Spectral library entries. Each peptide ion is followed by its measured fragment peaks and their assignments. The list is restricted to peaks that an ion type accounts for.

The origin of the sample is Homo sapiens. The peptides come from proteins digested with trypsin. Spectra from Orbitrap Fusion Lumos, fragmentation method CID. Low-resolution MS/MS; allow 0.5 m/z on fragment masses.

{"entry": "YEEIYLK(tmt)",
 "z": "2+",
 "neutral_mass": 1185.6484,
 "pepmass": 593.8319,
 "mz_array": [265.10, 293.09, 376.24, 377.26, 422.13, 447.73, 489.43, 507.21, 517.21, 535.25, 536.23, 584.90, 652.44, 653.37, 670.24, 680.33, 698.23, 699.13, 765.53, 783.35, 793.41, 811.39, 812.40, 894.52],
 "intensity_array": [7, 14, 65, 1, 27, 4, 67, 15, 3, 49, 2, 14, 100, 3, 8, 4, 36, 1, 21, 5, 3, 42, 2, 18],
 "assignment": ["a2", "b2", "y1", "y1 isotope", "b3", "y5^2", "y2", "a4", "b4-18", "b4", "b4 isotope", "parent-18^2", "y3", "y3 isotope", "a5", "b5-18", "b5", "b5 isotope", "y4", "a6", "b6-18", "b6", "b6 isotope", "y5"]}
Match probability: 0.99